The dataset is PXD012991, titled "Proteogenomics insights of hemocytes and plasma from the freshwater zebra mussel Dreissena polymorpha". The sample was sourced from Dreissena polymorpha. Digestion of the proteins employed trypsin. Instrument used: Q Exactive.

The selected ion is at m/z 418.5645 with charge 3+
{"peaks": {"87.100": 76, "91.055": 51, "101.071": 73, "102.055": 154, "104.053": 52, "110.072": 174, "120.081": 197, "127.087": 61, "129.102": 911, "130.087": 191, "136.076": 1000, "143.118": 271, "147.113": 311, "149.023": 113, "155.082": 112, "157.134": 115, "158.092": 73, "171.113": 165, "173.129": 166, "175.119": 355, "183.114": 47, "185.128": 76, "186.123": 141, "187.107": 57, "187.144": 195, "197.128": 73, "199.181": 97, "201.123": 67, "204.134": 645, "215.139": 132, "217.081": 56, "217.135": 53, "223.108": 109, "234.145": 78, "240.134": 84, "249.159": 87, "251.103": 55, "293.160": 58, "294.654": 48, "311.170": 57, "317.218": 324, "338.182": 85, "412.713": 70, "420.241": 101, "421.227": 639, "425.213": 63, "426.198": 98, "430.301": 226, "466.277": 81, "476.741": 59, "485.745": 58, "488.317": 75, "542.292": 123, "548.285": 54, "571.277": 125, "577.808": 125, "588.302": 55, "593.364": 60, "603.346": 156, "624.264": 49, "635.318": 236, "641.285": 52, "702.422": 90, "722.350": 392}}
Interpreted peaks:
175.119: y(1)
588.302: y(4)
294.654: y(4)^2+
421.227: y(7)^2+
485.745: y(8)^2+
542.292: y(9)^2+
577.808: y(10)^2+
171.113: b(2)
158.092: y(1)-NH3
571.277: y(4)-NH3
412.713: y(7)-NH3^2+
476.741: y(8)-H2O^2+
143.118: a(2)
102.055: E immonium
Best match: VAIEPGVPC[+57.0215]RR 0.99
PTMs: carbamidomethylation on C9
Theoretical neutral mass: 1252.6710 Da
Precursor error: +0.5 ppm
Bonds covered: 6 of 10
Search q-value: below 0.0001
Source protein: Sorbitol dehydrogenase (DPMN_113037, A0A9D4KHG1)
Organism: Dreissena polymorpha
Stretches of unproven order: P5-V7, P8-R10